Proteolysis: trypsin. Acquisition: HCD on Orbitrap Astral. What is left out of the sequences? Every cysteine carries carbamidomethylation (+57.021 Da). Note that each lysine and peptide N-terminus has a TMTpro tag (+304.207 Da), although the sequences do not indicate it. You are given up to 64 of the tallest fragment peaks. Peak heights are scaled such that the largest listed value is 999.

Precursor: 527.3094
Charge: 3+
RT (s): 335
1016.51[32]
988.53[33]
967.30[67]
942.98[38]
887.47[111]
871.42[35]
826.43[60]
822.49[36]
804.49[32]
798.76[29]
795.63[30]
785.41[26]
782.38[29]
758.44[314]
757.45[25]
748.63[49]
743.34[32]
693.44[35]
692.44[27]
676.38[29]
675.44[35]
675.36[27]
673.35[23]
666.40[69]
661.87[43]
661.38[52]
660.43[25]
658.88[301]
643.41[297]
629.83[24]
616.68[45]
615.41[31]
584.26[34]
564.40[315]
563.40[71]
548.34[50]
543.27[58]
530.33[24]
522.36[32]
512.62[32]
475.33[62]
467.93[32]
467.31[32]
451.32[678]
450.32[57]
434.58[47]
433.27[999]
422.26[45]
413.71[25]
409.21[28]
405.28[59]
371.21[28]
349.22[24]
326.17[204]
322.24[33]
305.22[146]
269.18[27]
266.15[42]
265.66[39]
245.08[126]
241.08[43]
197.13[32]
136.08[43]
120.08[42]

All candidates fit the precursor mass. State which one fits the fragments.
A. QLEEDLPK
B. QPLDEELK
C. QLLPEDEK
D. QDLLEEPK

B, namely QPLDEELK.

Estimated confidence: very strong, 99%
Explained peaks: 433.27 b1, 451.32 y1, 564.40 y2, 758.44 b4, 643.41 b3, 326.17 internal PLD, 305.22 whole tag, 245.08 internal DE, 887.47 b5, 405.28 a1, 822.49 y4, 675.44 y3-H2O, 693.44 y3, 584.26 internal PLDEE, 988.53 a6, 1016.51 b6, 804.49 y4-H2O, 615.41 a3, 530.33 b2